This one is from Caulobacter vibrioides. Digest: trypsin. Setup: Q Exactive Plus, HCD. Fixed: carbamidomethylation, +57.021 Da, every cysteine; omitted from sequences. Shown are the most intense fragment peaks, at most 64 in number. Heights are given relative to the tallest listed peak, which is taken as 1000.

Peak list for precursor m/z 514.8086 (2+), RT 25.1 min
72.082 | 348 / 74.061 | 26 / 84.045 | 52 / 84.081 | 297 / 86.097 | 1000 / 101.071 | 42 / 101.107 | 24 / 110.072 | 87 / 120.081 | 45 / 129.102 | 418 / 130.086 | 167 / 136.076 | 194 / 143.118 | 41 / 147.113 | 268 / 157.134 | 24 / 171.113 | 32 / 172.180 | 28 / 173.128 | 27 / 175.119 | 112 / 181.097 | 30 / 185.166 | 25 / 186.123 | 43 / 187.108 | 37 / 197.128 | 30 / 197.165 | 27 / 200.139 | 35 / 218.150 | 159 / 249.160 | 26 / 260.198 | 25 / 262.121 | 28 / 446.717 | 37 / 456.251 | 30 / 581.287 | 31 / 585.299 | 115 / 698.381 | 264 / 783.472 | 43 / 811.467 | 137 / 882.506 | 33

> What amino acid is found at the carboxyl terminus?
Lysine (K).

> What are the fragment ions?
y1 +K (147.113); y2 +A (218.150); b4 (456.251); b5 +E (585.299); b6 +I (698.381); b7 +I (811.467); b8 +A (882.506); y1-18 (129.102); y1-17 (130.086); y2-18 (200.139); a7 (783.472); Imm-E-18 (84.045); Imm-K-17 (84.081); Imm-L/I (86.097); Imm-K (101.107)

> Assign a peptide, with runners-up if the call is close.
ARLDEIIAK (very strong, 99%)